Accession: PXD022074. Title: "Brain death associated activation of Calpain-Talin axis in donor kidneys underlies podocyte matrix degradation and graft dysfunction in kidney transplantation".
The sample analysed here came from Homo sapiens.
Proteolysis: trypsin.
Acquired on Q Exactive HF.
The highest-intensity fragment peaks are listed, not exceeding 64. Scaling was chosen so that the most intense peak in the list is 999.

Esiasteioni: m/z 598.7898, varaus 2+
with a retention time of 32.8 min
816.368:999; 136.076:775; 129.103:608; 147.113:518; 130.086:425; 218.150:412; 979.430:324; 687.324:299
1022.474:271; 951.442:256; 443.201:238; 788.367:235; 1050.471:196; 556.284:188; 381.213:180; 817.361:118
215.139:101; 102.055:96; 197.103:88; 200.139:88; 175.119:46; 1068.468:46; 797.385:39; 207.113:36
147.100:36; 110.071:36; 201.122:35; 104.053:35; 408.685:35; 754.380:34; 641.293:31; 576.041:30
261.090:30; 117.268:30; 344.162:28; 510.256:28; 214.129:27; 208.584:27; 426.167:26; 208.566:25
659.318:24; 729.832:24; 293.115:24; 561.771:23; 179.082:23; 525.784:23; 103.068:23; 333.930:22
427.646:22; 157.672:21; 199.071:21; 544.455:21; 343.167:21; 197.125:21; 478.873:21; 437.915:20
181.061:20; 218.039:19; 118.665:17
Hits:
  GRNDLMEYAK, probability 99%
PTMs: none
Molecular formula: C50H81N15O17S
Precursor error: -0.4 ppm
Backbone bonds with an ion: 7 of 9
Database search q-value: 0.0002
Order not shown by the fragments: G1-R2, N3-D4
Fragment annotation:
- imm. E, 102.06
- imm. M, 104.05
- y1-H2O, 129.10
- y1-NH3, 130.09
- imm. Y, 136.08
- y1, 147.11
- b2-NH3, 197.10
- y2-H2O, 200.14
- y2-NH3, 201.12
- b2, 214.13
- y2, 218.15
- int ME, 261.09
- int EY, 293.12
- b6^2+, 344.16
- y3, 381.21
- b7^2+, 408.69
- b4, 443.20
- y4, 510.26
- b5, 556.28
- y9-NH3^2+, 561.77
- y5, 641.29
- b6, 687.32
- y6, 754.38
- a7, 788.37
- b7, 816.37
- b8, 979.43
- a9, 1022.47
- b9, 1050.47